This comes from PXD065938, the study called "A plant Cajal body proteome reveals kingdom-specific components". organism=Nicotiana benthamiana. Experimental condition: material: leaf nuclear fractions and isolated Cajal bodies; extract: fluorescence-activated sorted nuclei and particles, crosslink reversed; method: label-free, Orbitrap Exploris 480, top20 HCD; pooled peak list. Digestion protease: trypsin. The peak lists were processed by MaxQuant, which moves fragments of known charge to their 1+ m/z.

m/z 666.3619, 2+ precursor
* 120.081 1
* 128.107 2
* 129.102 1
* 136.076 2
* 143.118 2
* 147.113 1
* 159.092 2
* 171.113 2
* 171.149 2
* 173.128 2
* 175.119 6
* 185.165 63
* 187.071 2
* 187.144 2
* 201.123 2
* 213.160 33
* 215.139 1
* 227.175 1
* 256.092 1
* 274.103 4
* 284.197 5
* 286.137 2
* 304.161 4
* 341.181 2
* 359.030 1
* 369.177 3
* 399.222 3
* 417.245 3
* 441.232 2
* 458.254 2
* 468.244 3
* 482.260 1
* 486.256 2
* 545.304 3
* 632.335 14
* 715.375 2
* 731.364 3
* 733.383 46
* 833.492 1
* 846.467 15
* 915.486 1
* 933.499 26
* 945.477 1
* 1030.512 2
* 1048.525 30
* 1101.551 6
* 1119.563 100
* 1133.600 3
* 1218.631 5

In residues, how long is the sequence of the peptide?
13 residues.

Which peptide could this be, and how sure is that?
LGDTVLTSAGELR
Match probability: 99%

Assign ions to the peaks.
143.118 is a2; 171.113 is b2; 175.119 is y1; 256.092 is int(GDT-H2O); 274.103 is int(GDT); 286.137 is b3; 369.177 is b4-H2O; 417.245 is y3; 468.244 is b5-H2O; 486.256 is b5; 545.304 is y5; 632.335 is y6; 715.375 is y7-H2O; 733.383 is y7; 846.467 is y8; 915.486 is b10; 1218.631 is y12

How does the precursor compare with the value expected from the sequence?
The theoretical value, m/z 666.3619, yields a relative error of 0.0 ppm.

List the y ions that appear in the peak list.
y1, y3, y5, y6, y7, y8 and y12.

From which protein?
Uncharacterized protein LOC104235219 (LOC104235219, A0A1U7X8Q3, Nicotiana sylvestris), residues 231 to 243.

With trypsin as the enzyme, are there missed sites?
It has none.